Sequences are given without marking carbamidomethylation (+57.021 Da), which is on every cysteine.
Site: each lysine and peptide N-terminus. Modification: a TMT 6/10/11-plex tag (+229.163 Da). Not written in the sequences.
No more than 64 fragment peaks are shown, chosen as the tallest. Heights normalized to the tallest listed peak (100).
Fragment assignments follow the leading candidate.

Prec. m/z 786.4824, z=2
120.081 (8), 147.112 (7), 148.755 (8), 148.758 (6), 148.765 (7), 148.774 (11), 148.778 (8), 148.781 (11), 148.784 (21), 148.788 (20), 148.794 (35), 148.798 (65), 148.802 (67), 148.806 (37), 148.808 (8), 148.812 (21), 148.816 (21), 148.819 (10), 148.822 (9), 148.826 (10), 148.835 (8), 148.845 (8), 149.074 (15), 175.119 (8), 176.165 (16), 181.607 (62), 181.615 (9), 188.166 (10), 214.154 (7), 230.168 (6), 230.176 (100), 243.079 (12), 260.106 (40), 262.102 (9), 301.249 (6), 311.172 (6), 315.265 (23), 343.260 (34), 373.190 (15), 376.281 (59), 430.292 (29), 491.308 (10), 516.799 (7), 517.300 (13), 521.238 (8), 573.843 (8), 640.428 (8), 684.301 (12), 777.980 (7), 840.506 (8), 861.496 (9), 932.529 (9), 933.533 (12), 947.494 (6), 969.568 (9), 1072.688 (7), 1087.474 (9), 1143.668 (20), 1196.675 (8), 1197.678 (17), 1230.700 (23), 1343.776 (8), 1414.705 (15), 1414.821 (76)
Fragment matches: a1 315.27 | b1 343.26 | y1 376.28 | b2 430.29 | y2 491.31 | b4 640.43 | p-NH3^2+ 777.98 | b6 840.51 | y5 861.50 | y6 932.53 | b9 1196.68
Proposed peptides:
1) LSPIAEQLDK (prob. 99%)
PTMs: only the fixed ones; Chemical formula: C65[13C]8H124N14[15N]2O21; Calculated monoisotopic mass: 1570.9336 Da; Precursor mass error: +10.6 ppm; Matched intensity: 17%; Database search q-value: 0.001; Source protein: Cytosol aminopeptidase (pepA, P68768); Taxon: Escherichia coli; Observed mass: 1570.950 Da; Order not shown by the fragments: P3-I4, Q7-L8

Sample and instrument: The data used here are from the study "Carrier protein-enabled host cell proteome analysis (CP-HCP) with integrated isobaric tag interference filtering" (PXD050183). The sample analysed here came from Escherichia coli. Protease: trypsin. Data were collected with HCD fragmentation on Orbitrap Fusion.